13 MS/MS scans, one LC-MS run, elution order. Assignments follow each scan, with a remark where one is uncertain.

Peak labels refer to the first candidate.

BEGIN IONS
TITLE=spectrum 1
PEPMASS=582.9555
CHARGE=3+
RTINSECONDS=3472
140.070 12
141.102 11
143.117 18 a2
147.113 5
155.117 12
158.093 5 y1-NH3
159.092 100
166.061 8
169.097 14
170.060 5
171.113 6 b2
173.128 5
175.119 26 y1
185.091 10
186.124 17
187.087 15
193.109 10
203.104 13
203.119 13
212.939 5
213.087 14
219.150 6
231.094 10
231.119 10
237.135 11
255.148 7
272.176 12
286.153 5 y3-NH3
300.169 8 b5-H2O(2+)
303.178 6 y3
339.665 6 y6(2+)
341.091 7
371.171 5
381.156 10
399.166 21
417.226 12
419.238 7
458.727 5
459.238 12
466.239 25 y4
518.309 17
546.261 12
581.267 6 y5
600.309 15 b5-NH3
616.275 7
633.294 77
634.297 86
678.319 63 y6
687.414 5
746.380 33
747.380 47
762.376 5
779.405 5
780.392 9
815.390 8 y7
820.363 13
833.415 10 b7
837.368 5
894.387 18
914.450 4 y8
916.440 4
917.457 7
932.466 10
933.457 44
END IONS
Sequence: AVK(+57.02)NFTDVHPDYGAR - 0.60; or (+57.02)-AVKNFTDVHPDYGAR - 0.10
Same sequence; the site is what is uncertain.

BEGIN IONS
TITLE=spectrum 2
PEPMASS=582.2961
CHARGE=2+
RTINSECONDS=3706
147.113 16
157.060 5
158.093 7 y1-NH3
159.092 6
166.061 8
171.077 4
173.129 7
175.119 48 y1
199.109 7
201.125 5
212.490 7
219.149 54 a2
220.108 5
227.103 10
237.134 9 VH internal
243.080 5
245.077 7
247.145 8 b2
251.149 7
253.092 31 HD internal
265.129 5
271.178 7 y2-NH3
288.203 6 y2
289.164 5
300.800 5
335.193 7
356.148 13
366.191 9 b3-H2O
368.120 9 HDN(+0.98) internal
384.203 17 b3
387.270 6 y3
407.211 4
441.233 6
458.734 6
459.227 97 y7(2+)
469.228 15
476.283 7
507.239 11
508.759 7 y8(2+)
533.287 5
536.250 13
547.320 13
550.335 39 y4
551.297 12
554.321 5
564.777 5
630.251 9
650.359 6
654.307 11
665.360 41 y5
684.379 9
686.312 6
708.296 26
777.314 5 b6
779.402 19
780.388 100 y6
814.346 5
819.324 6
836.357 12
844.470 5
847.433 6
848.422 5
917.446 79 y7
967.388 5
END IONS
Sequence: FVHDN(+0.98)YVIR - 0.99
Elemental formula: C54H78N14O15; Mass error: +0.5 ppm; Share of listed intensity explained: 61%; Source protein: Carbamoyl-phosphate synthase [ammonia], mitochondrial (Cps1, P07756); Species: Rattus norvegicus

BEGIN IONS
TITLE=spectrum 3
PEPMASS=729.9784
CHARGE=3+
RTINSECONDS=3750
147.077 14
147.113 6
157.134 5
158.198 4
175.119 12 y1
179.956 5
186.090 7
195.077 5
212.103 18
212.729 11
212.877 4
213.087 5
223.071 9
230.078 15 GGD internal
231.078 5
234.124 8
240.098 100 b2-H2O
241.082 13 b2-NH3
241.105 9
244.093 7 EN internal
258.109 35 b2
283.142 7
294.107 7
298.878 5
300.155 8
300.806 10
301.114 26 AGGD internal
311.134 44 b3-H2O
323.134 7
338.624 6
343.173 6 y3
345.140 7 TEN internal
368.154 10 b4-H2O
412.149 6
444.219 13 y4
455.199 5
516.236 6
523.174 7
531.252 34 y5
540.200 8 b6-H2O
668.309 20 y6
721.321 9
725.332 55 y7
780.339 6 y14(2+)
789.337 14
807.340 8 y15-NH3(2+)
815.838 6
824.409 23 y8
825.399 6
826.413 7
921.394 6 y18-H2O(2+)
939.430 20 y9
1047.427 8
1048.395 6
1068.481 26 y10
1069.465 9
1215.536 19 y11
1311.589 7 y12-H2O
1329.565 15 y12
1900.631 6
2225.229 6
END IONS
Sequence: EQAGGDATENFEDVGHSTD(-18.01)AR - 0.80; or EQAGGDATENFEDVGHST(-18.01)DAR - 0.05
Same sequence; the site is what is uncertain.

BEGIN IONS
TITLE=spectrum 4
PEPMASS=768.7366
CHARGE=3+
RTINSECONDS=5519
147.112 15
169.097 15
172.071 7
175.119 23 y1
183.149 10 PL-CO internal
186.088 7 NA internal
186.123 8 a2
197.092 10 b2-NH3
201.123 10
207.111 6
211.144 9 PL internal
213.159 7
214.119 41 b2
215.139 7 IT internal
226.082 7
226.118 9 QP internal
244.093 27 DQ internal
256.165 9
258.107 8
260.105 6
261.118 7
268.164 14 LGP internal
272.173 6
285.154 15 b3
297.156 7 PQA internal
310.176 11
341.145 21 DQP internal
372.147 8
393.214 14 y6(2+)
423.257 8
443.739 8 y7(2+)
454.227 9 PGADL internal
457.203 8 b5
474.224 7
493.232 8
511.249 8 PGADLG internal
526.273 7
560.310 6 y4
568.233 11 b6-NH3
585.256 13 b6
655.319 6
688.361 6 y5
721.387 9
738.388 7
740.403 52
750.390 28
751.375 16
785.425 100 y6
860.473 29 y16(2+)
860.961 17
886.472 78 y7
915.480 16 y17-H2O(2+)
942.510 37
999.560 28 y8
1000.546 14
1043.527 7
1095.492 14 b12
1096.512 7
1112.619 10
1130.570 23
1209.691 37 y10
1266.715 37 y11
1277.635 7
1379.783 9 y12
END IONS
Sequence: VNAGDQPGADLGPLITPQAK(+57.02)ER - 0.65; or VNAGDQPGADLGPLITPQAKE(+57.02)R - 0.05
Same sequence; the site is what is uncertain.

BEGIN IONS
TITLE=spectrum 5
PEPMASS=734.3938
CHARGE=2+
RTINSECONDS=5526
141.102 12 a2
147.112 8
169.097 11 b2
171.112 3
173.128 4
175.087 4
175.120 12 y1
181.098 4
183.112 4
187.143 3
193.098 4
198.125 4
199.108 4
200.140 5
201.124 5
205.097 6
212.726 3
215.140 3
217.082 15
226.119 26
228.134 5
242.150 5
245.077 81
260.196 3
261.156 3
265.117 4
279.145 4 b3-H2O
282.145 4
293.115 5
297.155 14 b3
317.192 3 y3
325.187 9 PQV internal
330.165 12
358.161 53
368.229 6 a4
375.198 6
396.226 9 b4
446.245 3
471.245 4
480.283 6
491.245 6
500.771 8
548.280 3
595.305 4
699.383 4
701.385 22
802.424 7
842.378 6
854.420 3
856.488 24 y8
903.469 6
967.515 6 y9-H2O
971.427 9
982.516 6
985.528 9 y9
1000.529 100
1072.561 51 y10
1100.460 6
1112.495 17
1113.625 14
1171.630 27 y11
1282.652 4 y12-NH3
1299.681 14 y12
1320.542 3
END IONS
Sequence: APQVST(+27.99)PTLVEAAR - 0.90
Elemental formula: C63H106N18O22; Mass error: +0.1 ppm; Share of listed intensity explained: 29%; Source protein: Albumin (Alb, P02770); Species: Rattus norvegicus

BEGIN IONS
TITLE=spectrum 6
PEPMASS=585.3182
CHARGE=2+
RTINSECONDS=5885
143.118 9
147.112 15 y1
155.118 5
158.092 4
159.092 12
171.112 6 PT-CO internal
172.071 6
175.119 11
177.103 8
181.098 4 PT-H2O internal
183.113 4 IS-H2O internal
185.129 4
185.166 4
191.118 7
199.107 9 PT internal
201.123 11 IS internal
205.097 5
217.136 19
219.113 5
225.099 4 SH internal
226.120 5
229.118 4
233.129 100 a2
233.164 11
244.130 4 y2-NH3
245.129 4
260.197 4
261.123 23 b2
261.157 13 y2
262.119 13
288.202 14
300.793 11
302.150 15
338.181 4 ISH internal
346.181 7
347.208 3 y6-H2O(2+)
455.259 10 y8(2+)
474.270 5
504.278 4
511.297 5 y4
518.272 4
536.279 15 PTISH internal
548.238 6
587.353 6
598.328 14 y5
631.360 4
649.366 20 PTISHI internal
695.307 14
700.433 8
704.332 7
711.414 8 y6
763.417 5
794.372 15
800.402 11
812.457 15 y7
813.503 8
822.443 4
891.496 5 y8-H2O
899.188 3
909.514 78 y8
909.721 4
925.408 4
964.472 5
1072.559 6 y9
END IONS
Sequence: PYPTISHINK - 0.99
Elemental formula: C54H84N14O15; Mass error: -1.9 ppm; Share of listed intensity explained: 55%; Source protein: Maleylacetoacetate isomerase (Gstz1, P57113); Species: Rattus norvegicus; Termini: one end was not made by the enzyme

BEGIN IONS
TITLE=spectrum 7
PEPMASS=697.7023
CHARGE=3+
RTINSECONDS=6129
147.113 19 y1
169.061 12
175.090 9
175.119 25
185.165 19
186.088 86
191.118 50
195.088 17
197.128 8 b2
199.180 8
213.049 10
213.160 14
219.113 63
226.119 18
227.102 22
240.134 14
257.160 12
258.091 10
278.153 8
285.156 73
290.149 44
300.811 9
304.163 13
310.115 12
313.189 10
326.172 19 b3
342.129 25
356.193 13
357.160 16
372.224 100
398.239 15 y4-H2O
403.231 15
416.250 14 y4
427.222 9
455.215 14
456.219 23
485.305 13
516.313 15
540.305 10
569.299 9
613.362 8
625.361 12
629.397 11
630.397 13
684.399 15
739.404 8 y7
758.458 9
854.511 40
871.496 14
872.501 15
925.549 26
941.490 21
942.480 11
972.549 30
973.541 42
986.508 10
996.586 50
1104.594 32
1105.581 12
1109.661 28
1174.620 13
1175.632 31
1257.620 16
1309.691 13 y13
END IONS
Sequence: VPEVPC(+57.02)VPTATSLVSHPATK isolated at M+1 - 0.45

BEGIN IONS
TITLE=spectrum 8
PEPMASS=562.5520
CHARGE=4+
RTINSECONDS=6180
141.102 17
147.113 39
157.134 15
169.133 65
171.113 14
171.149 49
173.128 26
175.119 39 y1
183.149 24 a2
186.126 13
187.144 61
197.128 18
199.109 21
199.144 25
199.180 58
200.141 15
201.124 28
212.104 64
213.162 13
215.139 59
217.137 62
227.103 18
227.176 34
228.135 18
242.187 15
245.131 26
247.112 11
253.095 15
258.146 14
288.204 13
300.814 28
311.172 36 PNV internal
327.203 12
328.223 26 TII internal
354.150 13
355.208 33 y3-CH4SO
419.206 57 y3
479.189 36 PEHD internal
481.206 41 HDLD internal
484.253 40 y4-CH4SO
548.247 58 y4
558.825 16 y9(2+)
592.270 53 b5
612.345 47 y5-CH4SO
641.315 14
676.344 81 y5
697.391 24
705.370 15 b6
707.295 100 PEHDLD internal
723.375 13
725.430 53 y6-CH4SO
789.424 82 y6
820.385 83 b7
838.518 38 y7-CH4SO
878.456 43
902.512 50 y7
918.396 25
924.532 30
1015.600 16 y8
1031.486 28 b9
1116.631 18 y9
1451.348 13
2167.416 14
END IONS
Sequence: IPEHDLDPNVTIILKEPM(+15.99)R isolated at M+1 - 0.90; or IPEHDLDPNVTIILKEP(+15.99)MR isolated at M+1 - 0.05
Same sequence; the site is what is uncertain.
Elemental formula: C99H164N26O31S; Share of listed intensity explained: 50%

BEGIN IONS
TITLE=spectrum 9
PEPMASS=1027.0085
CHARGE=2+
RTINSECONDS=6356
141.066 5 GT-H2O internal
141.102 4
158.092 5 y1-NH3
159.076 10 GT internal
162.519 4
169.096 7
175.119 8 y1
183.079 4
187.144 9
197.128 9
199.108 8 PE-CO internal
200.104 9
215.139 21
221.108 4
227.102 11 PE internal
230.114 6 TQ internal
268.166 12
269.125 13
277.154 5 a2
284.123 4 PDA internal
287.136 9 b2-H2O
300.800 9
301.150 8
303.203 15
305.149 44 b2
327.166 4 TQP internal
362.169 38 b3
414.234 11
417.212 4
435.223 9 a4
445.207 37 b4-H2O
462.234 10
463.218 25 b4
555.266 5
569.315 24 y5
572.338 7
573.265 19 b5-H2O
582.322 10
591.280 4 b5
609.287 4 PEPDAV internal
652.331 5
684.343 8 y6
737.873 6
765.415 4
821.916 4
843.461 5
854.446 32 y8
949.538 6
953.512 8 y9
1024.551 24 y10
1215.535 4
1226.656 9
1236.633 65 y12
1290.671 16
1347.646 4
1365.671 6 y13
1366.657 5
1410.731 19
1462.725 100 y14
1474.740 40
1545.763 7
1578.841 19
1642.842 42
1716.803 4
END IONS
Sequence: (+27.99)-YLGTQPEPDAVGLDSGHIR - 0.90
Elemental formula: C89H137N25O31; Mass error: +5.5 ppm; Share of listed intensity explained: 58%; Source protein: Thiosulfate sulfurtransferase (Tst, P24329); Species: Rattus norvegicus

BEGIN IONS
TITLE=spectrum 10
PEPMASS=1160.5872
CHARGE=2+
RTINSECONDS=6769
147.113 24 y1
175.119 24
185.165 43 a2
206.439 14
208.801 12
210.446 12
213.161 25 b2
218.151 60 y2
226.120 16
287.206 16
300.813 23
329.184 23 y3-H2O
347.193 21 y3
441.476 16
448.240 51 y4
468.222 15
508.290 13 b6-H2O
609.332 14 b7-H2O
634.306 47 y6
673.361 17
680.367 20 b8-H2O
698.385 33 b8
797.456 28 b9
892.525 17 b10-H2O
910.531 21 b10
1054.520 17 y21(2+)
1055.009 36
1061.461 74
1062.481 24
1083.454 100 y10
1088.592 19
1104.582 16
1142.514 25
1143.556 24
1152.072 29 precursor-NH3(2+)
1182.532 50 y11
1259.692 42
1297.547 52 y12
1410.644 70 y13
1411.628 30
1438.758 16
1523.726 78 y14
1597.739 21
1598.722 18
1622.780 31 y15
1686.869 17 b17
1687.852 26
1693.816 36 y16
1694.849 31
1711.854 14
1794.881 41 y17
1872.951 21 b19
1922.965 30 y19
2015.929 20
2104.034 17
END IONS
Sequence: LVGQGATAVLLDVPNSEGETEAK plus a sodium ion in place of a proton (+21.982 Da), site not determined - 0.90
Source protein: 3-hydroxyacyl-CoA dehydrogenase type-2 (Hsd17b10, O70351); Species: Rattus norvegicus

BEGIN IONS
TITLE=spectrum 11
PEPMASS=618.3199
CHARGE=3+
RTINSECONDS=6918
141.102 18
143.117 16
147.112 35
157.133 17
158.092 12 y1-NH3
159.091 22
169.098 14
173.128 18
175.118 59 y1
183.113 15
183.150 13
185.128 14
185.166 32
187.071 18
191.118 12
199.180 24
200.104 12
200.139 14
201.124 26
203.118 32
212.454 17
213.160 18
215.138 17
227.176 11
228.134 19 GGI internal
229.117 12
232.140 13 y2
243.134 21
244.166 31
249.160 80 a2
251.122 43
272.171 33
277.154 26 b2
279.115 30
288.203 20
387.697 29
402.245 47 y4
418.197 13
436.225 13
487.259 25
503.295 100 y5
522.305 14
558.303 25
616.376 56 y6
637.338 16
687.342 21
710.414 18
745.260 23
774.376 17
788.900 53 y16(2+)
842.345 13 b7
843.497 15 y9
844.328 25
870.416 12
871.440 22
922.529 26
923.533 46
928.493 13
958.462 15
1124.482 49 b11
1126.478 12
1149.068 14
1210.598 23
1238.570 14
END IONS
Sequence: LYGEEEVPAGGIITGIGR with a sodium ion in place of a proton (+21.982 Da); the site is not settled - 0.90
Source protein: Methylcrotonoyl-CoA carboxylase beta chain, mitochondrial (Mccc2, Q5XIT9); Species: Rattus norvegicus

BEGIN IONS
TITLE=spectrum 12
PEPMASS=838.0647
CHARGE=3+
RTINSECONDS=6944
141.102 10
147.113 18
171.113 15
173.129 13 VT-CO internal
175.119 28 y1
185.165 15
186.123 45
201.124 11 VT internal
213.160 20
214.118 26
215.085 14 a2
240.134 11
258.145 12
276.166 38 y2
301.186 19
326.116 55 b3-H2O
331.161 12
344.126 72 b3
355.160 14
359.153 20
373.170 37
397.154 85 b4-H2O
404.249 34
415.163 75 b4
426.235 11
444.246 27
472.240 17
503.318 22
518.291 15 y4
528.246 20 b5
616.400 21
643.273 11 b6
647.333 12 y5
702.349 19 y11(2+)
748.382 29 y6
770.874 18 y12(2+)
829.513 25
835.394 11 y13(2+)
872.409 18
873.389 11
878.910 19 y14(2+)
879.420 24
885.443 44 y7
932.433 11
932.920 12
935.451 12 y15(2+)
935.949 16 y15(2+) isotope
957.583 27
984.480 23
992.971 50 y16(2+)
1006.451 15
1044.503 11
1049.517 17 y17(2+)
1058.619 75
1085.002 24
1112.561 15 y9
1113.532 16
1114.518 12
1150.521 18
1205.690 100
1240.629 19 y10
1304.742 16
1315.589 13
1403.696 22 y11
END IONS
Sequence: C(+39.99)VTAIDLSEHYQQVHTELETR - 0.70

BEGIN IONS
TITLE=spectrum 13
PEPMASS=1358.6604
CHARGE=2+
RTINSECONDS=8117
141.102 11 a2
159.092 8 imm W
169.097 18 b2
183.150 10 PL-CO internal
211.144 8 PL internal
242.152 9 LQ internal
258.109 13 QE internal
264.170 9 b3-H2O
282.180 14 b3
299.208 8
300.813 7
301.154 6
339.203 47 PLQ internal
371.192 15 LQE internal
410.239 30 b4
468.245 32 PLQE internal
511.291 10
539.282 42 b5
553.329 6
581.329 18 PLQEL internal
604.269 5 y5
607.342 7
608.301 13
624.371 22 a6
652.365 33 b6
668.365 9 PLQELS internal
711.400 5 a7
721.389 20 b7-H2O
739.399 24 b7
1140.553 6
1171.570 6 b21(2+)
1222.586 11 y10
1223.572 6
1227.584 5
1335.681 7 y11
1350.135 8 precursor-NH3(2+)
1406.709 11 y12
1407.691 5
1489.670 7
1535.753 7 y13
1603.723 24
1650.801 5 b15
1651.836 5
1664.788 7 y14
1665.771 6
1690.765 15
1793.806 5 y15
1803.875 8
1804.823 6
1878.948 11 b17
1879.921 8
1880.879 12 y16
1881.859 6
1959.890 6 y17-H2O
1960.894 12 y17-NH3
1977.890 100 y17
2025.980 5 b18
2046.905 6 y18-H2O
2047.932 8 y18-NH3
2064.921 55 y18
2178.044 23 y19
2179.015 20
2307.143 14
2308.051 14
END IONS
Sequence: APLQELSPSEEEALRLDFSNN(+0.98)GWL - 0.85; or APLQELSPSEEEALRLDFSN(+0.98)NGWL - 0.10
Same sequence; the site is what is uncertain.
Elemental formula: C120H182N30O42; Mass error: +1.3 ppm; Share of listed intensity explained: 77%; Source protein: 4-hydroxy-2-oxoglutarate aldolase, mitochondrial (Hoga1, A6JHA2); Species: Rattus norvegicus

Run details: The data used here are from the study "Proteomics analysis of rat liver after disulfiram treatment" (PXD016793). The sample is from Rattus norvegicus. Experimental condition: strain: Sprague-Dawley; material: liver; treatment: none (standard diet alone); dose: 0 mg/kg body weight; medium: standard diet; time: 12 weeks. Enzyme: trypsin. Acquired on Q Exactive with HCD.